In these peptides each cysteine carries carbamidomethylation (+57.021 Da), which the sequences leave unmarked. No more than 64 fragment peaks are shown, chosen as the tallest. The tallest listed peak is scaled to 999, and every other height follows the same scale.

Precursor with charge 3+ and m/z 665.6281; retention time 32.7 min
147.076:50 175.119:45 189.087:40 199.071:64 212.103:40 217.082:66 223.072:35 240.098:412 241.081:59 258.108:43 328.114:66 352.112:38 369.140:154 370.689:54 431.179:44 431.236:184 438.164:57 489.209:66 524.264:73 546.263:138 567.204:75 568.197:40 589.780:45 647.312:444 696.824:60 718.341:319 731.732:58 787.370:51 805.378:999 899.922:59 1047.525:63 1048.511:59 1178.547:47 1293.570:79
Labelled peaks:
805.378  y8
647.312  y6
240.098  b2-H2O
718.341  y7
431.236  y4
369.140  b3-H2O
546.263  y5
1293.570  y11
524.264  y9(2+)
217.082  int ES
489.209  int DMK[GG]
199.071  int ES-H2O
1047.525  y9
696.824  y12(2+)
241.081  b2-NH3
787.370  y8-H2O
1178.547  y10
175.119  y1
589.780  y10(2+)
431.179  int SEVD
258.108  b2
189.087  int ES-CO
Sequence: EQESEVDMK[GG]SATDNAAR [secure]
Modifications: a diglycine remnant of ubiquitin on K9 | Elemental formula: C77H127N25O35S | Matched intensity: 85% | Cleavages seen: 11 of 16 | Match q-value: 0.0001 | Source protein: NADH dehydrogenase [ubiquinone] iron-sulfur protein 8, mitochondrial (Ndufs8, Q8K3J1) | Location: 43-59 | Protein's organism: Mus musculus | Order taken from the database: E1-Q2, E3-E5, N14-A16

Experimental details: Sample: Mus musculus. Peptides were produced with trypsin as the protease. The spectra come from Q Exactive, and fragmentation was by HCD.